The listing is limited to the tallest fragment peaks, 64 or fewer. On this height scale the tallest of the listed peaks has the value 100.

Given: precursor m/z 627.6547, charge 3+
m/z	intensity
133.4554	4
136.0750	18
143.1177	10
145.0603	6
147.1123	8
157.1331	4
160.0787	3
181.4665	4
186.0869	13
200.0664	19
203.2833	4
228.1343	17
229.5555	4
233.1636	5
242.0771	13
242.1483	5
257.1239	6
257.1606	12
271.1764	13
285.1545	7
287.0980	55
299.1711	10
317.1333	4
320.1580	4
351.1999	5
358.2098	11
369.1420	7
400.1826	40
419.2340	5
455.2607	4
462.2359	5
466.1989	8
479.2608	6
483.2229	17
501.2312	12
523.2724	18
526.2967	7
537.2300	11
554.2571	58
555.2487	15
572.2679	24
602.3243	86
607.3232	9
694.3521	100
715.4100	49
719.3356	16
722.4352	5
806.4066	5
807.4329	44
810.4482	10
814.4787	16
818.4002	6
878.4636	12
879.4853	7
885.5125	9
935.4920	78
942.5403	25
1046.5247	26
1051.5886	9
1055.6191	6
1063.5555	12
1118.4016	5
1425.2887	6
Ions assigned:
m/z 147.11: y1
m/z 351.20: y3
m/z 479.26: y4
m/z 607.32: y5
m/z 694.35: y6
m/z 807.43: y7
m/z 878.46: y8
m/z 935.49: y9
m/z 1063.56: y10
m/z 287.10: b2
m/z 400.18: b3
m/z 501.23: b4
m/z 572.27: b5
m/z 719.34: b6
m/z 818.40: b7
m/z 462.24: y4-NH3
m/z 1046.52: y10-NH3
m/z 523.27: y10-H2O++
m/z 483.22: b4-H2O
m/z 554.26: b5-H2O
m/z 555.25: b5-NH3
m/z 145.06: a1
m/z 186.09: internal QG
m/z 228.13: internal NL
m/z 242.15: internal GAI
m/z 257.12: internal QQ
m/z 285.15: internal VQG
m/z 320.16: internal TAF
Rank 1: [+57.0215]-DNLTAFVQGAISQQGFK
P(correct): 65%
Close rivals: D[+57.0215]NLTAFVQGAISQQGFK - 10%
The fragments leave the site open.

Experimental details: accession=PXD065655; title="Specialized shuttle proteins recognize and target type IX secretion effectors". Species: Flavobacterium johnsoniae. Proteins were digested with trypsin. Mass spectrometer used: Q Exactive Plus. Multiply charged fragments may be listed at their singly charged m/z, since the data were charge-deconvoluted.